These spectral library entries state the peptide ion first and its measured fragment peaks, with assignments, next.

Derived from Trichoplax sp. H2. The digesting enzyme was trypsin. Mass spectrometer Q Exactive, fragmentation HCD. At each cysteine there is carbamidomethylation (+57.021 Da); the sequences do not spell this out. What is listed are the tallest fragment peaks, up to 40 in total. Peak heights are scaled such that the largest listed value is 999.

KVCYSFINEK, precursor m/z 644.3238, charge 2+
96.759: I = 63, 101.108: I = 40 <a1>, 102.055: I = 31 <Imm-E>, 110.071: I = 44, 120.080: I = 67 <Imm-F>,
129.102: I = 999 <y1-H2O>, 130.086: I = 76 <y1-NH3>, 136.075: I = 39 <Imm-Y>, 147.113: I = 179 <y1>, 159.076: I = 33,
175.119: I = 119, 183.148: I = 79, 210.161: I = 23 <b2-H2O>, 213.086: I = 36, 226.083: I = 26 <int NE-H2O>,
228.170: I = 78 <b2>, 244.090: I = 33 <int NE>, 244.113: I = 28, 252.108: I = 28, 258.144: I = 95 <y2-H2O>,
276.156: I = 70 <y2>, 327.130: I = 31, 373.171: I = 33 <y3-NH3>, 377.856: I = 24, 390.197: I = 134 <y3>,
409.351: I = 22, 500.757: I = 38, 503.286: I = 45 <y4>, 650.353: I = 24 <y5>, 689.356: I = 26,
737.389: I = 25 <y6>, 776.356: I = 22, 785.357: I = 23 <b6>, 788.429: I = 24, 898.440: I = 80 <b7>,
900.384: I = 80, 1060.478: I = 153 <y8>, 1075.218: I = 23, 1157.592: I = 25, 1159.535: I = 39 <y9>
Probability: 99%

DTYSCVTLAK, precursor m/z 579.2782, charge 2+
84.045: I = 69, 84.081: I = 123 <Imm-K-NH3>, 86.060: I = 39, 86.097: I = 999 <Imm-L/I>, 101.071: I = 68,
110.071: I = 150, 120.081: I = 212, 129.102: I = 155 <y1-H2O>, 130.086: I = 93 <y1-NH3>, 131.081: I = 66,
136.076: I = 411 <Imm-Y>, 144.065: I = 82, 147.113: I = 152 <y1>, 149.045: I = 135, 157.133: I = 373,
175.119: I = 134, 185.128: I = 642, 189.087: I = 122 <a2>, 199.180: I = 305, 217.081: I = 94 <b2>,
218.149: I = 67 <y2>, 223.154: I = 95, 227.174: I = 136, 233.164: I = 107, 253.190: I = 108,
261.971: I = 80, 298.212: I = 418, 428.286: I = 65, 431.234: I = 135, 432.281: I = 75 <y4>,
475.003: I = 78, 546.263: I = 86, 647.311: I = 221, 653.397: I = 39, 691.378: I = 37 <y6>,
748.356: I = 794, 778.407: I = 73 <y7>, 861.441: I = 292, 941.465: I = 62 <y8>, 974.518: I = 133
Probability: 99%

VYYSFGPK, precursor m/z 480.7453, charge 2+
70.066: I = 361 <Imm-P>, 72.081: I = 999 <Imm-V>, 72.085: I = 29, 74.061: I = 72, 84.045: I = 125,
84.081: I = 276 <Imm-K-NH3>, 86.097: I = 994, 87.056: I = 33, 88.040: I = 27, 96.756: I = 70,
101.071: I = 27, 102.055: I = 61, 110.071: I = 248, 120.081: I = 457 <Imm-F>, 129.102: I = 309 <y1-H2O>,
130.086: I = 108 <y1-NH3>, 136.076: I = 960 <Imm-Y>, 141.102: I = 58, 147.112: I = 168 <y1>, 159.091: I = 28,
173.128: I = 25, 175.119: I = 95, 183.112: I = 55, 185.165: I = 29, 187.107: I = 32,
197.128: I = 55, 199.180: I = 92, 200.139: I = 27, 201.123: I = 132, 235.107: I = 54 <int SF>,
235.144: I = 407 <a2>, 244.164: I = 97 <y2>, 249.159: I = 82, 263.138: I = 58 <b2>, 281.114: I = 76,
286.154: I = 26, 301.186: I = 83 <y3>, 448.255: I = 65 <y4>, 535.286: I = 79 <y5>, 698.351: I = 190 <y6>
Probability: 99%